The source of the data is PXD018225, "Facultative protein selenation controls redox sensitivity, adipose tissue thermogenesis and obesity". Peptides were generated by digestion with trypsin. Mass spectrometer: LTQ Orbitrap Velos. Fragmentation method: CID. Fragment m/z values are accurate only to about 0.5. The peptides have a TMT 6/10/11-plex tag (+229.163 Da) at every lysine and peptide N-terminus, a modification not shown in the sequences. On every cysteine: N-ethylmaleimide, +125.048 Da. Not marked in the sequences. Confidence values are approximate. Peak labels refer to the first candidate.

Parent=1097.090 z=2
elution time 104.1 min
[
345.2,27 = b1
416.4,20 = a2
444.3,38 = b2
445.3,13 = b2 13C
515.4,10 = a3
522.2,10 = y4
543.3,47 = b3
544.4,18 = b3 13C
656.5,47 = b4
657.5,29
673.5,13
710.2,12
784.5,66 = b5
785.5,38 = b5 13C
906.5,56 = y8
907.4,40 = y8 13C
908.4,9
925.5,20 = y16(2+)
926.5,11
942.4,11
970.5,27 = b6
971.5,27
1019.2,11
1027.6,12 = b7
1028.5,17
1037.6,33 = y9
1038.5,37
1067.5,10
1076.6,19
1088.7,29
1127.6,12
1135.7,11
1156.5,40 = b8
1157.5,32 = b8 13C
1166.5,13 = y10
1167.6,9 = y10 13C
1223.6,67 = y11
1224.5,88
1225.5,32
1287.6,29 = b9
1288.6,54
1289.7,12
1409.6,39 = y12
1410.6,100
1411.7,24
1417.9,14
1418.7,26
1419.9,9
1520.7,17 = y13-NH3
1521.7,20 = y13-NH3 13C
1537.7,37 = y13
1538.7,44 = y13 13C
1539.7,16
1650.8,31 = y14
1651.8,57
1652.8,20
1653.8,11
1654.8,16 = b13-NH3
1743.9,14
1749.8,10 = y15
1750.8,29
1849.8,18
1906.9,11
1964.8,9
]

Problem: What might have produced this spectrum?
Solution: DVVLQWGEMPTSVAYIR
Conf.: almost certain
Alternatives: -